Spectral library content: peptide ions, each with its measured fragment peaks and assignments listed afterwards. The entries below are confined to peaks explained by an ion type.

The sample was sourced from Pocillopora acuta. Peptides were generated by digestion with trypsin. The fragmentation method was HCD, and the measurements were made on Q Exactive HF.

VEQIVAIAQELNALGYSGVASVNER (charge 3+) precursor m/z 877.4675
201.123 0.10 "a2"
228.134 0.08 "internal LN"
229.119 0.11 "b2"
242.151 0.10 "internal QI"
258.109 0.10 "internal EQ"
299.172 0.08 "internal LNA"
357.177 0.41 "b3"
418.205 0.12 "y3"
470.261 0.23 "b4"
517.274 0.08 "y4"
569.331 0.13 "b5"
604.304 0.34 "y5"
640.368 0.25 "b6"
675.342 0.51 "y6"
753.455 0.19 "b7"
774.413 0.15 "y7"
831.432 0.55 "y8"
918.464 0.60 "y9"
1081.534 0.32 "y10"
1138.550 1.00 "y11"
1251.635 0.28 "y12"
1322.675 0.11 "y13"
1379.743 0.09 "b13"
1436.724 0.13 "y14"
Probability: 99%